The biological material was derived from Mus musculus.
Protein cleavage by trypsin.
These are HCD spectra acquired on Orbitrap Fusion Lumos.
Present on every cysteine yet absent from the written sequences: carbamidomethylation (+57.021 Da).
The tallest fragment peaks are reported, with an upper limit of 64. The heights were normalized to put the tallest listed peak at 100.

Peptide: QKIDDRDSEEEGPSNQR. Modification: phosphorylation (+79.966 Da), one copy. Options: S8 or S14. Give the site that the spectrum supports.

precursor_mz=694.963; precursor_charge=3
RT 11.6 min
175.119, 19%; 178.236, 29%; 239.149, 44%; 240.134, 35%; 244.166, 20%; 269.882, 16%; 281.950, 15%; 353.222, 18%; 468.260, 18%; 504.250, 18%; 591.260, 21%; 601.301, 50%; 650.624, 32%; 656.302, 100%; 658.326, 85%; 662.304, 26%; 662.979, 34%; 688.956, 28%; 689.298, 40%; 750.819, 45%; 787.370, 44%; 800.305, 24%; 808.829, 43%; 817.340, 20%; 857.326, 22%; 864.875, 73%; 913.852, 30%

Agreement with y5 at 601.301, y6 at 658.326 and y7 at 787.370 is found for S8 but not for S14. S8 bears the modification, and the peptide is QKIDDRDS[+79.9663]EEEGPSNQR.

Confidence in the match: 0.99
What each peak is:
175.119  y1
239.149  b2-18
240.134  b2-17
353.222  b3-17
504.250  y4
601.301  y5
658.326  y6
662.304  precursor-98^3
688.956  precursor-18^3
689.298  precursor-17^3
750.819  y13-98^2
787.370  y7
857.326  y14^2
864.875  y15-98^2
913.852  y15^2